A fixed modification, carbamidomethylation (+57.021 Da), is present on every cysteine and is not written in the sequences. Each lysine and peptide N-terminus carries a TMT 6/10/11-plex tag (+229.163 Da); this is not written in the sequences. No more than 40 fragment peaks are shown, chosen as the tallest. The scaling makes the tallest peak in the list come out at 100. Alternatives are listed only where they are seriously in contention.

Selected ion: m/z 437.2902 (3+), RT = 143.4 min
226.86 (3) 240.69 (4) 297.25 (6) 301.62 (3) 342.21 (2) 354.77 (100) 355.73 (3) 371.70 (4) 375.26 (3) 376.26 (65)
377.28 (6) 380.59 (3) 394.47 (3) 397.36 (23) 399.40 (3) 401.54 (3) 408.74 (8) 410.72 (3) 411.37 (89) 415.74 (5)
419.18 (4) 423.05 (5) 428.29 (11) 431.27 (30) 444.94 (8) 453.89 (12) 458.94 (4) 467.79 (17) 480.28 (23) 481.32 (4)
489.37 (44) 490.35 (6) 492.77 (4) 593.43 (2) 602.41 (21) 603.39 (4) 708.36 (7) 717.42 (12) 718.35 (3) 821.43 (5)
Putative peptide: HILDLIK
Match confidence: 50%
Could also be: HLLDLLK (50%)
Peak identities, taking the likeliest candidate: 376.26 y1; 489.37 y2; 602.41 y3; 717.42 y4; 415.74 y5 2+; 480.28 b2; 240.69 b2 2+; 593.43 b3; 297.25 b3 2+; 708.36 b4; 354.77 b4 2+; 821.43 b5; 411.37 b5 2+; 467.79 b6 2+; 431.27 p-H2O 3+; 377.28 y1 13C; 481.32 b2 13C; 490.35 y2 13C; 603.39 y3 13C; 718.35 y4 13C

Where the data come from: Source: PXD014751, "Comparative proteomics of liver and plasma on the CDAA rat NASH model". Source species: Rattus norvegicus. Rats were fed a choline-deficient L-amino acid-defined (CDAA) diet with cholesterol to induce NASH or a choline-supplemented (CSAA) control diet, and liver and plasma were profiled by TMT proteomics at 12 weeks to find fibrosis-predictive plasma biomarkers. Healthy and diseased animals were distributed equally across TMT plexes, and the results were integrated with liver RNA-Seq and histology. Sample conditions: strain: Han Wistar (RjHan:WI); time: 12 weeks on diet; diet: CDAA and CSAA animals mixed in one TMT plex. The proteins underwent trypsin digestion. Which instrument and fragmentation? Orbitrap Fusion Lumos and CID. Expect fragment mass errors of up to 0.5 m/z.